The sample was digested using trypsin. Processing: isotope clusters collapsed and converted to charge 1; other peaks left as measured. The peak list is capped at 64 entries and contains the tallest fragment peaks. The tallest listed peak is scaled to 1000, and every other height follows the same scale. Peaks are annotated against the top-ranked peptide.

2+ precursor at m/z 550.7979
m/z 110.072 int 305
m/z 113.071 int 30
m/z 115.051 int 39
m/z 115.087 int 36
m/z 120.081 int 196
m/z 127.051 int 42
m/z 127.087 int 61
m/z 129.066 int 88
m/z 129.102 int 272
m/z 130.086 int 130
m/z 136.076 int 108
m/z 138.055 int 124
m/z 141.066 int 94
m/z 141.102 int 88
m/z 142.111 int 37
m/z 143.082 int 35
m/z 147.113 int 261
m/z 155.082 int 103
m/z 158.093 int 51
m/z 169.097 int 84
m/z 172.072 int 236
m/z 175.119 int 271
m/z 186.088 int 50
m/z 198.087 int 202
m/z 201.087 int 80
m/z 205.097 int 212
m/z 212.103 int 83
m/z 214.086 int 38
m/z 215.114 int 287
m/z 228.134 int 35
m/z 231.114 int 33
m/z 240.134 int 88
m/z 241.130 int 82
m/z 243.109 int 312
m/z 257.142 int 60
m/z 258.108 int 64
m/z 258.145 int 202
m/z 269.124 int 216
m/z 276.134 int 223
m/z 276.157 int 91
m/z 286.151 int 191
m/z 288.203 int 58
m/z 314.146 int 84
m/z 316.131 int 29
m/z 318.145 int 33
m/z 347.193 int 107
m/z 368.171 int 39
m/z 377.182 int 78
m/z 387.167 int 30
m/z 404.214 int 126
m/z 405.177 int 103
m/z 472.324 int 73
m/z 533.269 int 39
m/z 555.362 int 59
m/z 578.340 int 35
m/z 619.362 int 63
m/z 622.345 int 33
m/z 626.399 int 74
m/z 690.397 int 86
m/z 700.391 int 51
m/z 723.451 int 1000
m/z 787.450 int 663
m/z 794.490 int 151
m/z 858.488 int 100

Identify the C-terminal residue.
Arginine, i.e. R.

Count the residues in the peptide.
12 residues in total.

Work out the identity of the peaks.
175.119 y1 +R | 288.203 y2 +I | 472.324 y4 +AL | 619.362 y5 +M[+15.9949] | 690.397 y6 +A | 787.450 y7 +P | 858.488 y8 +A | 115.051 b2 +GG | 172.072 b3 +G | 243.109 b4 +A | 314.146 b5 +A | 158.093 y1-NH3 | 555.362 y5-CH4SO | 626.399 y6-CH4SO | 723.451 y7-CH4SO | 794.490 y8-CH4SO | 215.114 a4 | 286.151 a5 | 186.088 int(GGA) | 240.134 int(AAP) | 316.131 int(PAM[+15.9949]) | 387.167 int(APAM[+15.9949])

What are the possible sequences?
#1 GGGAAPAM[+15.9949]ALIR (confident)

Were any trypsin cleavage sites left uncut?
No missed cleavages.